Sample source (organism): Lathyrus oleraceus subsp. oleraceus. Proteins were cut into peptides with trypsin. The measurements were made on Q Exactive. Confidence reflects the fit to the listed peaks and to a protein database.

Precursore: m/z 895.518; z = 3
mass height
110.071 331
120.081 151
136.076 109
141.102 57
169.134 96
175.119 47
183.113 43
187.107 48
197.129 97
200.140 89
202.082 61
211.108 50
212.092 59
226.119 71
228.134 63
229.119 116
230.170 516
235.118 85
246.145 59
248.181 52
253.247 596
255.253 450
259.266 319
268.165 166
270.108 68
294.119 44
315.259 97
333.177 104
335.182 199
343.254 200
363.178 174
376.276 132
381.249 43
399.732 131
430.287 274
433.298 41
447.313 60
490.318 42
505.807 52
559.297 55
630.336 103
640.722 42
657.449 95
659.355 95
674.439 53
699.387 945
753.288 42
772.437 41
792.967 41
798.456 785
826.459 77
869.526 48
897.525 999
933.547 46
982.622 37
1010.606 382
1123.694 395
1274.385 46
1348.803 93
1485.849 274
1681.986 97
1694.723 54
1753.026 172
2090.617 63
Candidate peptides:
  [+229.1629]-LSPGDVVIIPAGHPVAITASSNLNL (confidence 99%)
Molecular formula: C118[13C]4H203N30[15N]O36
Monoisotopic mass: 2683.5112 Da
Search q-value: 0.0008
Cleavage: one end was not made by the enzyme
Fragment assignments:
* 110.071 = immonium H
* 169.134 = internal PV-CO
* 197.129 = internal PV
* 202.082 = internal SN
* 226.119 = internal PAG
* 228.134 = y2-H2O
* 229.119 = y2-NH3
* 230.170 = cleaved tag
* 235.118 = internal HP
* 246.145 = y2
* 268.165 = internal PVA
* 270.108 = internal PGD
* 315.259 = a1
* 343.254 = b1
* 363.178 = internal PAGH
* 381.249 = internal PVAI
* 430.287 = b2
* 559.297 = internal PAGHPV
* 699.387 = b5
* 798.456 = b6
* 869.526 = a7
* 897.525 = b7
* 933.547 = b17++
* 1010.606 = b8
* 1123.694 = b9
* 1348.803 = b12
* 1485.849 = b13
* 1681.986 = b15
* 1753.026 = b16